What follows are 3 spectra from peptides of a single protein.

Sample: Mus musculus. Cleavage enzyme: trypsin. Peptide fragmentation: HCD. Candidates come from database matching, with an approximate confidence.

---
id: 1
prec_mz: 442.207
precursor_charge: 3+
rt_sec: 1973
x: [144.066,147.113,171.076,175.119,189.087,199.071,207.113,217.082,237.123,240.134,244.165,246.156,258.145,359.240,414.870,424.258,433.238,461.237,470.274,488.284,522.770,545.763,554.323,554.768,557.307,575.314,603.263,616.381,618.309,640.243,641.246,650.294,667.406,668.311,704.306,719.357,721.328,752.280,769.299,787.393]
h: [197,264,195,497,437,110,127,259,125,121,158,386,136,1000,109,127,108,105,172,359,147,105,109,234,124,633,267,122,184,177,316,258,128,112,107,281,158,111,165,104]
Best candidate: DTKEEM[+15.9949]SELAR
Assignment confidence: high, 99%
Assignments:
  175.119 y1
  246.156 y2
  359.240 y3
  488.284 y4
  575.314 y5
  554.768 y9^2
  217.082 b2
  603.263 b5
  470.274 y4-H2O
  557.307 y5-H2O
  787.393 y7-CH4SO
  522.770 y9-CH4SO^2
  545.763 y9-H2O^2
  199.071 b2-H2O
  189.087 a2
  240.134 int(KE-H2O)
  258.145 int(KE)

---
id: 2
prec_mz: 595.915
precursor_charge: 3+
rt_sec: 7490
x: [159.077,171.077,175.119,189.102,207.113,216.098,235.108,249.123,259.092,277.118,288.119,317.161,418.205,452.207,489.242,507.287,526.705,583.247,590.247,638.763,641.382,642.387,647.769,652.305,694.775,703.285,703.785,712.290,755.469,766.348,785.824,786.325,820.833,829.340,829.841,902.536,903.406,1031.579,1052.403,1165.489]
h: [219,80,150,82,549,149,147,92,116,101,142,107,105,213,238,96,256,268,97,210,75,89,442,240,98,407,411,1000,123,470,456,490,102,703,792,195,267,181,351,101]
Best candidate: GASFEELC[+45.9877]HNYAQDR
Assignment confidence: high, 99%
Assignments:
  175.119 y1
  418.205 y3
  489.242 y4
  652.305 y5
  766.348 y6
  903.406 y7
  452.207 y7^2
  1052.403 y8
  526.705 y8^2
  1165.489 y9
  583.247 y9^2
  647.769 y10^2
  712.290 y11^2
  785.824 y12^2
  829.340 y13^2
  216.098 b3
  638.763 y10-H2O^2
  703.285 y11-H2O^2
  820.833 y13-NH3^2
  159.077 int(AS)
  207.113 int(SF-CO)
  235.108 int(SF)
  249.123 int(FE-CO)
  259.092 int(EE)
  277.118 int(FE)
  703.785 y11-H2O^2 13C
  786.325 y12^2 13C
  829.841 y13^2 13C

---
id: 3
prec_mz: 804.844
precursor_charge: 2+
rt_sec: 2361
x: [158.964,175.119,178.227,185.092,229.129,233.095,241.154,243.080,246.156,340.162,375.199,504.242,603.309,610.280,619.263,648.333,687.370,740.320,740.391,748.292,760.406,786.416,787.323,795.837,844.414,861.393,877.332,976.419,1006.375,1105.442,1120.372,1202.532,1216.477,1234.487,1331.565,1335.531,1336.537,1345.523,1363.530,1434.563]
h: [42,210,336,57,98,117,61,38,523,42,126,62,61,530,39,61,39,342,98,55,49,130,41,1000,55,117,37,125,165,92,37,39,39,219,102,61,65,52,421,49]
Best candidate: EMESRDEEVEEAR
Assignment confidence: high, 99%
Assignments:
  175.119 y1
  246.156 y2
  375.199 y3
  504.242 y4
  603.309 y5
  861.393 y7
  976.419 y8
  610.280 y10^2
  740.320 y12^2
  748.292 b6
  877.332 b7
  1006.375 b8
  1105.442 b9
  1234.487 b10
  1363.530 b11
  1434.563 b12
  229.129 y2-NH3
  1202.532 y10-NH3
  1331.565 y11-NH3
  243.080 b2-H2O
  1216.477 b10-H2O
  1345.523 b11-H2O
  233.095 a2
  1335.531 a11
  795.837 p-H2O^2
  1336.537 a11 13C

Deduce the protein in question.
Unconventional myosin-XVIIIa (Myo18a, Q9JMH9).